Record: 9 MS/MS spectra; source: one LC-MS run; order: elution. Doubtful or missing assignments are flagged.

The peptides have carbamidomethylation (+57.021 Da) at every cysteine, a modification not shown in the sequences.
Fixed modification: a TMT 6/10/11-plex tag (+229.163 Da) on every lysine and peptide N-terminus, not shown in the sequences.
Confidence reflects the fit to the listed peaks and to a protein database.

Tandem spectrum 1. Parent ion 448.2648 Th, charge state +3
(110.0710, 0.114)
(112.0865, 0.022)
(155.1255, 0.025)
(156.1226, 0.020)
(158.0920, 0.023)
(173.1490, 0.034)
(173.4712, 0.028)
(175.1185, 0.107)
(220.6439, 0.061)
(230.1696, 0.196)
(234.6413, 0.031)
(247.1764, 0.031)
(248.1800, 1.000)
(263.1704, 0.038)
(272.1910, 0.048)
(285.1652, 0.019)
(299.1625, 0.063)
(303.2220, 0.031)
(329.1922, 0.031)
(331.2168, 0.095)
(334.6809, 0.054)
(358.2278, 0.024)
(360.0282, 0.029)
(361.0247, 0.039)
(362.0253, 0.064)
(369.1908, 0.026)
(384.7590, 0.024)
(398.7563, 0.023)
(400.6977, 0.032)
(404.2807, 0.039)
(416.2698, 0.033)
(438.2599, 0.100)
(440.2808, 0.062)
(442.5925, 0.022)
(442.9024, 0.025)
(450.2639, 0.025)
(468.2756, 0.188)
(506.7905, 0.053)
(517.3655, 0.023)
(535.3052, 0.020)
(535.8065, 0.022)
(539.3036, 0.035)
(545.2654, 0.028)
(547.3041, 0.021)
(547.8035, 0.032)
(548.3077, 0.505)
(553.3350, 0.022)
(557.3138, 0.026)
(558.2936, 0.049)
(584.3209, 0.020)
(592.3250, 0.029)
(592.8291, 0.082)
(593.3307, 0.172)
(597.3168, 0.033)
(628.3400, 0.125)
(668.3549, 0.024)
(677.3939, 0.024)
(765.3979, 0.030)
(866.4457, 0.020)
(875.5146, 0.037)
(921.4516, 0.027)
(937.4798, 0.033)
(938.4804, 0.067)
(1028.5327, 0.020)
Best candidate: THTRRSLSR
ID confidence: very low, 30%
Also possible: other [moderate, 70%]
Observed mass: 1341.773 Da
Matched peaks: 110.0710 immonium H; 112.0865 immonium R-NH3; 158.0920 y1-NH3; 175.1185 y1; 230.1696 whole tag; 234.6413 b2²⁺; 285.1652 b3²⁺; 303.2220 a1; 331.2168 b1; 438.2599 y7²⁺; 440.2808 a2; 442.5925 p-NH3³⁺; 450.2639 b2-H2O; 468.2756 b2; 506.7905 y8²⁺; 875.5146 y7

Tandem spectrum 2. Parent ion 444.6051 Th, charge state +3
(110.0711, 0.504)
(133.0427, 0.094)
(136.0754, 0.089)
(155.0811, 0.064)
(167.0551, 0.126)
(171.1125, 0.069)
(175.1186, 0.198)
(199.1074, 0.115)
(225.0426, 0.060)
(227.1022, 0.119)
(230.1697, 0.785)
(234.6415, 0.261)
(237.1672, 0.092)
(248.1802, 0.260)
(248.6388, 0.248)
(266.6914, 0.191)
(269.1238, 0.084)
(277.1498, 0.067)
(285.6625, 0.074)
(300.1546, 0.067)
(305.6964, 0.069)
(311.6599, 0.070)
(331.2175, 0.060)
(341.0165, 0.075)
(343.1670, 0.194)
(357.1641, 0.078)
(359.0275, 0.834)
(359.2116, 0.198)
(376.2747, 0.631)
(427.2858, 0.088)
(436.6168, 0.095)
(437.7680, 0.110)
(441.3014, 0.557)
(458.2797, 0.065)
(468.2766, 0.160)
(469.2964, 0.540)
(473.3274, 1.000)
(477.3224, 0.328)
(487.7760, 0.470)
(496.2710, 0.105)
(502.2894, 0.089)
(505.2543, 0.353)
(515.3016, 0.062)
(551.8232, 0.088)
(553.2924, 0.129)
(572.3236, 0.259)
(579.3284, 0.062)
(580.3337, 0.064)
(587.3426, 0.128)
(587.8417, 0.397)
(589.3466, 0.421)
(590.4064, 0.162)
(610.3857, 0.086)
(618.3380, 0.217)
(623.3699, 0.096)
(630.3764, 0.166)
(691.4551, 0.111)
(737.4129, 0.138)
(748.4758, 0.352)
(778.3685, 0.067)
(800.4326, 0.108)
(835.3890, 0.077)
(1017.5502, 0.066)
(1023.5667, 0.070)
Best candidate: VEGGIDRK
ID confidence: high, 90%
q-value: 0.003; From protein: RNA helicase (CTHT_0027620, G0S768); Position in protein: 2-9; Observed mass: 1330.793 Da
Matched peaks: 230.1697 whole tag; 266.6914 y2²⁺; 376.2747 y1; 437.7680 y6²⁺; 458.2797 b2; 502.2894 y7²⁺; 515.3016 b3; 572.3236 b4; 630.3764 y3-NH3; 800.4326 b6
Looks chimeric with: EHGCLGCLR (3+), giving 175.1186 y1; 496.2710 b2; 505.2543 y4; 553.2924 b3; 618.3380 y5; 778.3685 y6; 835.3890 y7

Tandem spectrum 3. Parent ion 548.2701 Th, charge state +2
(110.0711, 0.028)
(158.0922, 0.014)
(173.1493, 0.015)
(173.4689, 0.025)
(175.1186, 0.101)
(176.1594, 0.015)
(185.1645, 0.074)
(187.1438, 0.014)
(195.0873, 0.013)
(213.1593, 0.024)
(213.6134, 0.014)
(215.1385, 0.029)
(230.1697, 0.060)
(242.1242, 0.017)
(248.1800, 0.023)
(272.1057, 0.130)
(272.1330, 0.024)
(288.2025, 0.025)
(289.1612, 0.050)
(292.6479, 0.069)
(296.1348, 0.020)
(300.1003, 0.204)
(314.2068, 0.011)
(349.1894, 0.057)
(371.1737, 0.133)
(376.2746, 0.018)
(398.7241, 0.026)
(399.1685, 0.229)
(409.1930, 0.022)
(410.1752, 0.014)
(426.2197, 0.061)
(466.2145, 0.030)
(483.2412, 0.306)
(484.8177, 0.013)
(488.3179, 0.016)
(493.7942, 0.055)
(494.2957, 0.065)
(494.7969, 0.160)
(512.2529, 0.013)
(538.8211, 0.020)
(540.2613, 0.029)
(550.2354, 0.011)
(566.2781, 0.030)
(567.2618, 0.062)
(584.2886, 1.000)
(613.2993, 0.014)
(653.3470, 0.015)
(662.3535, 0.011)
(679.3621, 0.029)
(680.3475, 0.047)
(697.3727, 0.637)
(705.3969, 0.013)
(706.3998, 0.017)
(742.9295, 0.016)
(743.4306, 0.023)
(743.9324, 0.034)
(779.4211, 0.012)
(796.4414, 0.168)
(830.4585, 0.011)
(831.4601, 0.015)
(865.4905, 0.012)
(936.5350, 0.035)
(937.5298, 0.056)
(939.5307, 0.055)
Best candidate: no peptide assigned
Observed mass: 1094.526 Da

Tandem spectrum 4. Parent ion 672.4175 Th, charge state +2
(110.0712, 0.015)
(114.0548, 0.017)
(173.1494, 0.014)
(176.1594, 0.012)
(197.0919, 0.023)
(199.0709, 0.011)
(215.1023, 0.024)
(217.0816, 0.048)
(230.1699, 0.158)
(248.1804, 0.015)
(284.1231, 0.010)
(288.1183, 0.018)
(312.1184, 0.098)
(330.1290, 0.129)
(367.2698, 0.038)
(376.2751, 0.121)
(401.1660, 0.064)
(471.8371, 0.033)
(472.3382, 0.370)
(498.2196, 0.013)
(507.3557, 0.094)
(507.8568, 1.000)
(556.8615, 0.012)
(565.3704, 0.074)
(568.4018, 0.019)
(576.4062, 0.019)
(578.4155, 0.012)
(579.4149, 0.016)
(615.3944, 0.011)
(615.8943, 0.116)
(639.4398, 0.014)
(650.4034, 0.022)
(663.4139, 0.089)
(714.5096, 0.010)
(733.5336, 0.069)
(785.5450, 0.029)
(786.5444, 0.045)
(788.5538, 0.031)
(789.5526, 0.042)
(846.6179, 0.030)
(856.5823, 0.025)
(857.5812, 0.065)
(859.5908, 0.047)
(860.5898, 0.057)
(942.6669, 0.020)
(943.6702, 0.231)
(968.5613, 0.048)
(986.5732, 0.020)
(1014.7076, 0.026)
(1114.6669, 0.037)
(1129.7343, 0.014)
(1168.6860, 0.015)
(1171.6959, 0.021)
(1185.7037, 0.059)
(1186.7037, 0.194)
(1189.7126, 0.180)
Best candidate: unassigned
Observed mass: 1342.820 Da

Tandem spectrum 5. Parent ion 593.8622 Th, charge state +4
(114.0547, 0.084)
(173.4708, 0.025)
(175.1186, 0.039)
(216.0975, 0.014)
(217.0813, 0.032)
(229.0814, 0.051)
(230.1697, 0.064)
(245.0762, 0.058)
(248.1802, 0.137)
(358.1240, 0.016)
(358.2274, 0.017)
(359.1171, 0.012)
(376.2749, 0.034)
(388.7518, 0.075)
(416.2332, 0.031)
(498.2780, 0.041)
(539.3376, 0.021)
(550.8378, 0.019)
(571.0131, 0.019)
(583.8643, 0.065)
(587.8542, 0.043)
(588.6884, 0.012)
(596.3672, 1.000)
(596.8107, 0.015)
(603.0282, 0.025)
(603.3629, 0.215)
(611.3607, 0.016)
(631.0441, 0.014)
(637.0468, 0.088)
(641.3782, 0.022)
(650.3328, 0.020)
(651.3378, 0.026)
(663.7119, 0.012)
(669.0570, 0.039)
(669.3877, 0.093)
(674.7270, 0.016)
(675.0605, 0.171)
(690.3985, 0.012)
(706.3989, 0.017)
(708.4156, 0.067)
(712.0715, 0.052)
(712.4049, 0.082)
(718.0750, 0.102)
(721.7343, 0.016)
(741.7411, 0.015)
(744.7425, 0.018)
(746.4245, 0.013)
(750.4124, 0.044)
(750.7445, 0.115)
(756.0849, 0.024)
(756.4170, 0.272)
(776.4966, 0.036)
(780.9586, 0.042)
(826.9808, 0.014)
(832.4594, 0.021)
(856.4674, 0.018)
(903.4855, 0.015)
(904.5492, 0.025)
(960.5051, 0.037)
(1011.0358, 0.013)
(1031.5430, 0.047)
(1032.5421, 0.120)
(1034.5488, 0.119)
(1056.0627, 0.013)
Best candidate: none found
Observed mass: 2371.420 Da

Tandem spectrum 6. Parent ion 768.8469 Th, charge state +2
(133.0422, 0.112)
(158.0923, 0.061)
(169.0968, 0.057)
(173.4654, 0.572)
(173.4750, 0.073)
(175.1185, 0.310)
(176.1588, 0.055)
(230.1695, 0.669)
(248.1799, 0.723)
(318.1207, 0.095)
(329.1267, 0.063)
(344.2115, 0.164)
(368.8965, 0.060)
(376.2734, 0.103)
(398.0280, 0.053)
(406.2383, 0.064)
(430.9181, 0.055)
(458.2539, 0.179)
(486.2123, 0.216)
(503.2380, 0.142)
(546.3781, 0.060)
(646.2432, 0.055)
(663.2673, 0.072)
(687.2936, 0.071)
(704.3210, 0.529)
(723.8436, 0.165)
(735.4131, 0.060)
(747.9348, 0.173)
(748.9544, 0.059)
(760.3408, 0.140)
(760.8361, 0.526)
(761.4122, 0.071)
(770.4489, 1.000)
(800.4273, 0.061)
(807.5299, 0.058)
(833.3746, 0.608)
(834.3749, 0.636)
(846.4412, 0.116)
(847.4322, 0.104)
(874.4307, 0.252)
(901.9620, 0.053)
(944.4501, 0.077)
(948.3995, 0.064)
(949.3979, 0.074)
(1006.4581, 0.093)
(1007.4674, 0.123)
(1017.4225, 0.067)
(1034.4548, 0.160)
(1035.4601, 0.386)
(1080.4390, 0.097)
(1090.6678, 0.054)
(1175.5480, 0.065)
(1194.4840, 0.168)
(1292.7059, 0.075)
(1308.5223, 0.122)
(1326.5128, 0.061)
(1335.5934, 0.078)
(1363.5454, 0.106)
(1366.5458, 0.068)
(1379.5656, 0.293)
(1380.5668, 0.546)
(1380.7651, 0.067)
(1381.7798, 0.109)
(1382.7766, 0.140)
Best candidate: not identified
Observed mass: 1535.679 Da

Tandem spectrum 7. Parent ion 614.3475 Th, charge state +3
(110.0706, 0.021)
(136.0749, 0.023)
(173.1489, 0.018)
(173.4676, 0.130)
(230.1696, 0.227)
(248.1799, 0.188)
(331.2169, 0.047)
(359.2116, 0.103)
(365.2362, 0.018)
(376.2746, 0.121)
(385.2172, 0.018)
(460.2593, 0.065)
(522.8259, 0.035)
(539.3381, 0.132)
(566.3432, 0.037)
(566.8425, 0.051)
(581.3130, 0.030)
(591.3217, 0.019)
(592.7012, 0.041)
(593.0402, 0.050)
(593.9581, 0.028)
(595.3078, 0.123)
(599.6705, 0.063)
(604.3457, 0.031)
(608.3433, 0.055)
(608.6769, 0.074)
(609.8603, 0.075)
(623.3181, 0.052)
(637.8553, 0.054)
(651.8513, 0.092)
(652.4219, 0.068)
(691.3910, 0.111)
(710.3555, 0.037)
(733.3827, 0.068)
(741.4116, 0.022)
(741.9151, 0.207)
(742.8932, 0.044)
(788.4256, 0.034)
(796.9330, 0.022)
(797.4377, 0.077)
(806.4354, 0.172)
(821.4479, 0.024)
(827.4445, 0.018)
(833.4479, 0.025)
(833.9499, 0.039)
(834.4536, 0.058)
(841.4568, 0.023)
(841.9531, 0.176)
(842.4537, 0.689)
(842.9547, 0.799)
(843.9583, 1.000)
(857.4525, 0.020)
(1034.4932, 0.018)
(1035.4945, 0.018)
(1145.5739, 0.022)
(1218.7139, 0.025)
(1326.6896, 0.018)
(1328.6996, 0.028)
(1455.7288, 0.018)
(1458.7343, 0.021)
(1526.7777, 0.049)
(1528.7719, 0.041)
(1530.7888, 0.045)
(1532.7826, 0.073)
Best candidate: unidentified
Observed mass: 1840.021 Da

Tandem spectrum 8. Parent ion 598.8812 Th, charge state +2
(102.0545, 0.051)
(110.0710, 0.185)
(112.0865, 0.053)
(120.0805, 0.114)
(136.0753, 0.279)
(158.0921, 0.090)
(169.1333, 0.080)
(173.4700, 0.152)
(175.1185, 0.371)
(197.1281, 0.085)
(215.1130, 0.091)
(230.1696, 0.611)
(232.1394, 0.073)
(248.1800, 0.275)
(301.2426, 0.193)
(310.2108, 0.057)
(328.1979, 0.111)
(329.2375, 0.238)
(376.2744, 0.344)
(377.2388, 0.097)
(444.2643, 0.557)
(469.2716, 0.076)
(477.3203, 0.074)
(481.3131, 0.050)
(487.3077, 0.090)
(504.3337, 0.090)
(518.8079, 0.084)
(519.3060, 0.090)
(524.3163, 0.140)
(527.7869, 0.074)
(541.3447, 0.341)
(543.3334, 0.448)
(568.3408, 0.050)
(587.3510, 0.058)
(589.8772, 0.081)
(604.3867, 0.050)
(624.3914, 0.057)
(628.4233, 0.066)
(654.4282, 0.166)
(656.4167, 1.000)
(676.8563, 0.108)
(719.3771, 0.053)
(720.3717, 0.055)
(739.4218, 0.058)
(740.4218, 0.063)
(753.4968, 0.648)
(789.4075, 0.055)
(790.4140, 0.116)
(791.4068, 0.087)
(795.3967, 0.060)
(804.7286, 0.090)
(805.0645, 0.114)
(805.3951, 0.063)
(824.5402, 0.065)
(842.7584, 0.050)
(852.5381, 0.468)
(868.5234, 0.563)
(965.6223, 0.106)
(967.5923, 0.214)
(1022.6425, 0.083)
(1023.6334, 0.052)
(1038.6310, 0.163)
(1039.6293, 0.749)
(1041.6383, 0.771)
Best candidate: RRNVPLGR
ID confidence: very low, 35%
Also possible: other [moderate, 65%]
Observed mass: 1195.748 Da
Matched peaks: 112.0865 immonium R-NH3; 158.0921 y1-NH3; 175.1185 y1; 215.1130 y2-NH3; 230.1696 whole tag; 232.1394 y2; 310.2108 internal-VPL; 328.1979 y6²⁺; 524.3163 y5-NH3; 541.3447 y5; 589.8772 p-H2O²⁺; 628.4233 a3; 656.4167 b3; 824.5402 a5; 852.5381 b5; 965.6223 b6; 1022.6425 b7

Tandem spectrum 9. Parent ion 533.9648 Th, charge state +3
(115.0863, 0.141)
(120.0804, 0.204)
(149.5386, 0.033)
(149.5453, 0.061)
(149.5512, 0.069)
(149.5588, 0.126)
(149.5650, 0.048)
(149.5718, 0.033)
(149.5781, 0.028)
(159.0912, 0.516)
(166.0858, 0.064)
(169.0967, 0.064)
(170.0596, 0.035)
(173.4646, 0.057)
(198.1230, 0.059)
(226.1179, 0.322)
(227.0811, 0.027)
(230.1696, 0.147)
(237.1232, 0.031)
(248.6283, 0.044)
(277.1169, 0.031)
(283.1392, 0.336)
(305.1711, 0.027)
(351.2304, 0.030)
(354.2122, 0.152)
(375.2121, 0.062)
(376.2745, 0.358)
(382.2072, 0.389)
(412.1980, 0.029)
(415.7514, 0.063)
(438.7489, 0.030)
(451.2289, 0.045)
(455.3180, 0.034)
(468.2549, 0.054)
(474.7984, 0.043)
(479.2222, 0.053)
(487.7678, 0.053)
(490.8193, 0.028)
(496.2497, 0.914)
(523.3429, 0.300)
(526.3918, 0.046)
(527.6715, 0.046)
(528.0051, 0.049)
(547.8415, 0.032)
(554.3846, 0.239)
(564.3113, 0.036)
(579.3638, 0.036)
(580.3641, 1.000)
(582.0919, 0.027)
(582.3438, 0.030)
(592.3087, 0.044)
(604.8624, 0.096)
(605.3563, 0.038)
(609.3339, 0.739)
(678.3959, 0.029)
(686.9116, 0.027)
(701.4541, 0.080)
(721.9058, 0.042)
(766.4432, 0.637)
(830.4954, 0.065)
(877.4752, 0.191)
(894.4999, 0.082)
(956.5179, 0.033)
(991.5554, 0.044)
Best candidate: unidentified
Observed mass: 1598.873 Da

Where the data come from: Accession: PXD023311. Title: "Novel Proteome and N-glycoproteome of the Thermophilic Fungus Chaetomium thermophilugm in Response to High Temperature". Origin (species): Thermochaetoides thermophila. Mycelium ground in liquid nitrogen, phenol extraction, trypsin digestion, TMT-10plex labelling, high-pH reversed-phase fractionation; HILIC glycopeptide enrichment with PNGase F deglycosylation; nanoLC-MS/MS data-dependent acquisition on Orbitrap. Sample details: strain: CGMCC 3.17990; material: mycelium; medium: CCM medium; time: 3 days growth; temperature: 30, 50 and 55 °C mixed in one TMT set; fraction: 18. Proteins were digested with trypsin. Acquisition: HCD on Q Exactive Plus.